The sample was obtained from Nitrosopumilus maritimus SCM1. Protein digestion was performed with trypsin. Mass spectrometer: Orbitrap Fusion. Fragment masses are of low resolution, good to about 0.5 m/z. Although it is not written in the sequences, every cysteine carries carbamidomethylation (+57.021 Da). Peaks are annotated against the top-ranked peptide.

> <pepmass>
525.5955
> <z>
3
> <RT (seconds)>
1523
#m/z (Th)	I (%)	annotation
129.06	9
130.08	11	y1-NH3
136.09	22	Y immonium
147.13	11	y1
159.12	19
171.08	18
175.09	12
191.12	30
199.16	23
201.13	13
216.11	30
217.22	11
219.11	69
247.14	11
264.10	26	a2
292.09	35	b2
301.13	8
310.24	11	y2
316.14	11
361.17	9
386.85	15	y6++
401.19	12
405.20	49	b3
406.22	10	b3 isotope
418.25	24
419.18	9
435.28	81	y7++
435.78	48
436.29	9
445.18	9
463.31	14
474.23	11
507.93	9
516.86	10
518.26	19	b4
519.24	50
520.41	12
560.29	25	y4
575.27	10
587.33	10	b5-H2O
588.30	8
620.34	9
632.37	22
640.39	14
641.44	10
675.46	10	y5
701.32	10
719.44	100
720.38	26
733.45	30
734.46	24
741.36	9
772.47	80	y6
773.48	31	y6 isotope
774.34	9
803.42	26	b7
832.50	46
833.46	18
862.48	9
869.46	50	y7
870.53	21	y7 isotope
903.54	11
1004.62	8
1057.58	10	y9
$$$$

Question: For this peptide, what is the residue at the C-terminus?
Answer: It is lysine (K).

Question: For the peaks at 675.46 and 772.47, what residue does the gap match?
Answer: The difference is 97.01, which corresponds to proline (P), residue mass 97.05.

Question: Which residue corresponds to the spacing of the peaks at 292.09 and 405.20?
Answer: It works out to 113.11, which fits leucine or isoleucine (L/I) (residue mass 113.08).

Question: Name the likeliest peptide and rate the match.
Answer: CMIISTPPDLHYK, almost certain, 99%